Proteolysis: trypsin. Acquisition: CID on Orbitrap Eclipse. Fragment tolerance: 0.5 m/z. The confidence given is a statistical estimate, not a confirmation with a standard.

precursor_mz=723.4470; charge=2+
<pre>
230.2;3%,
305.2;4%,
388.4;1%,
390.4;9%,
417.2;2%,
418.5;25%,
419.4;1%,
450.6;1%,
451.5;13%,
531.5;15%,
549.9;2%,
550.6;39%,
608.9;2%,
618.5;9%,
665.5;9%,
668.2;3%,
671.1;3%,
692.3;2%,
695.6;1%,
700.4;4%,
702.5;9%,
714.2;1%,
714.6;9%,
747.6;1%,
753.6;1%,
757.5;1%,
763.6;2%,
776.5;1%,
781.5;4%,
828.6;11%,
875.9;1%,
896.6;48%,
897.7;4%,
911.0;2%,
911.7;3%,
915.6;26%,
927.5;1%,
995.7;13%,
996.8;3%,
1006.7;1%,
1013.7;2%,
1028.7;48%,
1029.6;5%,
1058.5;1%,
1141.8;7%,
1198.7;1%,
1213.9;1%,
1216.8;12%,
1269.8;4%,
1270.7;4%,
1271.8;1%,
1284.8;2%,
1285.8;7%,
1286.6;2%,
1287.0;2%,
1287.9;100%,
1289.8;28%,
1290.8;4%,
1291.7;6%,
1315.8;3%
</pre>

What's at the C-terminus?
Lysine, i.e. K.

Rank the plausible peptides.
(tmtpro)-LTVYDVK(tmtpro)
Conf.: 0.99

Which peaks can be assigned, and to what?
mz,ion
1028.7,y6
896.6,b5
550.6,y2
418.5,b1
451.5,y1
995.7,b6
828.6,y4
665.5,y3
390.4,a1
618.5,b3
714.6,parent-H2O^2
1029.6,y6 iso1
781.5,b4
897.7,b5 iso1
996.8,b6 iso1
763.6,b4-H2O
419.4,b1 iso1

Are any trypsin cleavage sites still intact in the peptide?
No missed sites.

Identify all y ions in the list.
y1, y2, y3, y4 and y6.